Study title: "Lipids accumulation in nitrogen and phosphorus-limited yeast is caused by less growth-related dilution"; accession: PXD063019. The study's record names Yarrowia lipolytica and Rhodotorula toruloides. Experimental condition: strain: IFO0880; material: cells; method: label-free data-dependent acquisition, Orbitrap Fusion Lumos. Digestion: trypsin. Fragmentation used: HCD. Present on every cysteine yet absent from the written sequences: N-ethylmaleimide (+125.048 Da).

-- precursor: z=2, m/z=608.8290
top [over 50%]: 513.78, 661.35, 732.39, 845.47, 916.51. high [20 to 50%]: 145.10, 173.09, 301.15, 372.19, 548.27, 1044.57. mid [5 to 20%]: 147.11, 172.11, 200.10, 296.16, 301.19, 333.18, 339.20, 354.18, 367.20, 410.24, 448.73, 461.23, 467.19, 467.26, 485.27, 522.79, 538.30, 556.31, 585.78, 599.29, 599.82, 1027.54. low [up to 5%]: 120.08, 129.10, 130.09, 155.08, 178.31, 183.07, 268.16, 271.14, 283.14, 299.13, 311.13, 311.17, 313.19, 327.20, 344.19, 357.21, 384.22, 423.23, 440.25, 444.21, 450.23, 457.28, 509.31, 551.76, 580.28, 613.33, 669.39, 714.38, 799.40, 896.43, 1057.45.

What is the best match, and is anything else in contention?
{"TAQALALSQGEK": "99%"}

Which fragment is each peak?
y(1) +K: 147.11
y(3) +GE: 333.18
y(4) +Q: 461.23
y(5) +S: 548.27
y(6) +L: 661.35
y(7) +A: 732.39
y(8) +L: 845.47
y(9) +A: 916.51
y(10) +Q: 1044.57
y(10)^2+: 522.79
b(2) +TA: 173.09
b(3) +Q: 301.15
b(4) +A: 372.19
b(5) +L: 485.27
b(6) +A: 556.31
b(7) +L: 669.39
y(1)-18: 129.10
y(1)-17: 130.09
y(4)-17: 444.21
y(7)-18: 714.38
y(10)-17: 1027.54
y(10)-18^2+: 513.78
b(2)-18: 155.08
b(3)-18: 283.14
b(4)-18: 354.18
b(5)-18: 467.26
b(6)-18: 538.30
a(2): 145.10
a(4): 344.19
a(5): 457.28
precursor-18^2+: 599.82
internal-AQ-28: 172.11
internal-AQ: 200.10
internal-AQA: 271.14
internal-QAL: 313.19
internal-AQAL: 384.22

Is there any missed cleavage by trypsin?
No missed cleavages.

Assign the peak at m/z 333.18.
m/z 333.18 is labelled y(3), which refers to the last 3 residues (GEK), charge 1+.

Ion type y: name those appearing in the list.
y1, y3, y4, y5, y6, y7, y8, y9 and y10.

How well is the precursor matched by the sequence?
From the calculated m/z, 608.8302, an error of -2.0 ppm follows.